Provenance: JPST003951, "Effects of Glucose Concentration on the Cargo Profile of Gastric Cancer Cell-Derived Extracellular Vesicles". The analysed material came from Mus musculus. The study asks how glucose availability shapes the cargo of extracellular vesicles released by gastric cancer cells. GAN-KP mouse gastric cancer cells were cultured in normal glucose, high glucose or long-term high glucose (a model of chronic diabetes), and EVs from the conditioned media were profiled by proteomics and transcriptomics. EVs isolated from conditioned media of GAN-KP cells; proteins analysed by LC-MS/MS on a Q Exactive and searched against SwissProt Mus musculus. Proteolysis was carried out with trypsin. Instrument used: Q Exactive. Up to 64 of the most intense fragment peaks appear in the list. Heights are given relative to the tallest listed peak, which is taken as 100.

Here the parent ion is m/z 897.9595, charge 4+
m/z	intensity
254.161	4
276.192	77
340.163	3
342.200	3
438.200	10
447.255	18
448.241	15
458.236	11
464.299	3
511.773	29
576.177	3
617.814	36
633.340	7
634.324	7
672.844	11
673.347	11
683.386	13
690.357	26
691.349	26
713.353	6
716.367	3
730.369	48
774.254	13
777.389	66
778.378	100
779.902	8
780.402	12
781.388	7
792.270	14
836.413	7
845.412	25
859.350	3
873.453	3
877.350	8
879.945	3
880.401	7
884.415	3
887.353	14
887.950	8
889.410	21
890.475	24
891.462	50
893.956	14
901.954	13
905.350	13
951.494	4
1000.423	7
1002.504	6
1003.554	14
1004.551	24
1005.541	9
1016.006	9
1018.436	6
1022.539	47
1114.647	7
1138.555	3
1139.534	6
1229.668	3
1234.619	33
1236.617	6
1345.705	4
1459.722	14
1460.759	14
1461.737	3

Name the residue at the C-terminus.
Arginine [R].

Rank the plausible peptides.
RPPLKEFFVDDSEEIVEVPQPDPNQPKPEGR
Match confidence: 0.99

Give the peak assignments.
254.161 = b2, 340.163 = int PNQ, 342.200 = y6 2+, 438.200 = int PQPD, 458.236 = y4, 464.299 = b4, 511.773 = y9 2+, 617.814 = y11 2+, 683.386 = y6, 716.367 = b12 2+, 730.369 = y13 2+, 779.902 = y14 2+, 780.402 = y14 2+ 13C, 836.413 = b14-H2O 2+, 845.412 = b14 2+, 893.956 = y16 2+, 901.954 = b15 2+, 951.494 = b16 2+, 1016.006 = b17 2+, 1022.539 = y9, 1114.647 = b9, 1229.668 = b10, 1234.619 = y11, 1459.722 = y13

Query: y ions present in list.
y4, y6, y9, y11, y13, y14 and y16.

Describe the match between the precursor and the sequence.
theoretical_mz=897.9547; error=+5.4 ppm.

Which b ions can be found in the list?
b2, b4, b9, b10, b12, b14, b15, b16 and b17.